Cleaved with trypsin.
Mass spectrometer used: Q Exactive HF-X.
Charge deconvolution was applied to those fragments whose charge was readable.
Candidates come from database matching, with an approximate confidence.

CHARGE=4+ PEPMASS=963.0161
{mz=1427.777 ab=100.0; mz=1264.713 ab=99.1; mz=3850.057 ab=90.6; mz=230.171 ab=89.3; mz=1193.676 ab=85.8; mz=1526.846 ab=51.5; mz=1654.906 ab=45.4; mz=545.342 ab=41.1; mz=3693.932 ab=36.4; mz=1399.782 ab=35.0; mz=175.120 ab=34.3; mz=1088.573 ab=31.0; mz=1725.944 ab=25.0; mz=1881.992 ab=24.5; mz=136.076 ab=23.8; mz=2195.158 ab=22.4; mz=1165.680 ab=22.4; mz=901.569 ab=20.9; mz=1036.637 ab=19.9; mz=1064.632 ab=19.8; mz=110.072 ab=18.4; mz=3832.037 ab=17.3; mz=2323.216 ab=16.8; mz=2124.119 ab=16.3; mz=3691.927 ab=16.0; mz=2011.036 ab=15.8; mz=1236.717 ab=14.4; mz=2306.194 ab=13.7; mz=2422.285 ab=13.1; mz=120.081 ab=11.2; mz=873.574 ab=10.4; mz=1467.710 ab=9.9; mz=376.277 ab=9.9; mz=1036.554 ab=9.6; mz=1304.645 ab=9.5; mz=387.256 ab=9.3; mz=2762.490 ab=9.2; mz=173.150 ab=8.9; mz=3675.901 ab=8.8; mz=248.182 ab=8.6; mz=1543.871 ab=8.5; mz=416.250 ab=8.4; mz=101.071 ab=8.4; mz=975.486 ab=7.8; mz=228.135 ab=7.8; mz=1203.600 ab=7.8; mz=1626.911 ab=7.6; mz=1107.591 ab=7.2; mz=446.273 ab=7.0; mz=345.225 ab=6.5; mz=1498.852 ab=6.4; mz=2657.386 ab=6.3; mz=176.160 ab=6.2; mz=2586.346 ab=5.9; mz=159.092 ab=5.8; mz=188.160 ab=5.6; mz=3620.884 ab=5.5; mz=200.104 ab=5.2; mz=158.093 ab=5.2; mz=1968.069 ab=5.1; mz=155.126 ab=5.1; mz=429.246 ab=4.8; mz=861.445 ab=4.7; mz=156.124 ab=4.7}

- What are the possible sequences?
  [+229.1629]-WK[+229.1629]QYEAYVQALEGK[+229.1629]YTDLNSNDVTGLR (confidence 0.99)

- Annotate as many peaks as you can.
  y_1 +R 175.12
y_3 +GL 345.23
y_4 +T 446.27
y_5 +V 545.34
y_8 +SND 861.45
y_9 +N 975.49
y_10 +L 1088.57
y_11 +D 1203.60
y_12 +T 1304.65
y_13 +Y 1467.71
y_15 +GK[+229.1629] 1881.99
y_16 +E 2011.04
y_17 +L 2124.12
y_18 +A 2195.16
y_19 +Q 2323.22
y_20 +V 2422.29
b_1 +[+229.1629]-W 416.25
b_2²⁺ +K[+229.1629] 387.26
b_3 +Q 901.57
b_4 +Y 1064.63
b_5 +E 1193.68
b_6 +A 1264.71
b_7 +Y 1427.78
b_8 +V 1526.85
b_9 +Q 1654.91
b_10 +A 1725.94
b_12 +LE 1968.07
y_1-NH3 158.09
y_4-NH3 429.25
y_19-NH3 2306.19
a_3 873.57
a_4 1036.64
a_5 1165.68
a_6 1236.72
a_7 1399.78
a_8 1498.85
a_9 1626.91
int QA 200.10
int VQ 228.14
immonium Q 101.07
immonium Y 136.08
immonium W 159.09
tag ion 230.17

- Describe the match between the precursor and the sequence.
  Using the theoretical m/z of 963.0161, one obtains an error of 0.0 ppm.